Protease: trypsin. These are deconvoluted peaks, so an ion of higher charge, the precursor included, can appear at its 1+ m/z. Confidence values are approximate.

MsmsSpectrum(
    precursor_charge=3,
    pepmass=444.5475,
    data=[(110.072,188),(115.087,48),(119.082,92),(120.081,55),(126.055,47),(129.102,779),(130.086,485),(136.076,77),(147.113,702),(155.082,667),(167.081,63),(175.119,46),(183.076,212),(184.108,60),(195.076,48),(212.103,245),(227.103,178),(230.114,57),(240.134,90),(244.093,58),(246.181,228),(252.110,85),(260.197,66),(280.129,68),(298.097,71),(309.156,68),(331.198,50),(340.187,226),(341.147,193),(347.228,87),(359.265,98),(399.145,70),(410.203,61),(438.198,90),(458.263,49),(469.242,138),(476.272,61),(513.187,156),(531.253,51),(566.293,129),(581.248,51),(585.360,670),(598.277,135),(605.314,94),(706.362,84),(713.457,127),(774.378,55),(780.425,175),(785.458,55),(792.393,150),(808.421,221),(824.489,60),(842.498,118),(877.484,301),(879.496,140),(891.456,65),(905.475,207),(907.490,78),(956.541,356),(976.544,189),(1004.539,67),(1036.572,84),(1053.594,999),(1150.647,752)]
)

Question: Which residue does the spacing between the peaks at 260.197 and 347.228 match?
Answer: The two peaks differ by 87.031; this matches serine (S), residue mass 87.032.

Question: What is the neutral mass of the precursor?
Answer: The value is 1330.621 Da, the product of (m/z − 1.00728) and 3.

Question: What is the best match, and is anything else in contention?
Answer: TC(cam)HNLTEESLK
Assignment confidence: high
Could also be: none close

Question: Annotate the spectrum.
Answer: Imm-H (110.072), y_1-18 (129.102), y_1-17 (130.086), y_1 (147.113), y_2 (260.197), y_3 (347.228), b_3 (399.145), y_4-18 (458.263), y_4 (476.272), b_4 (513.187), y_5 (605.314), y_6 (706.362)

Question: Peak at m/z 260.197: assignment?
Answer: m/z 260.197 is identified as y_2, representing the last 2 residues (LK), charge 1+.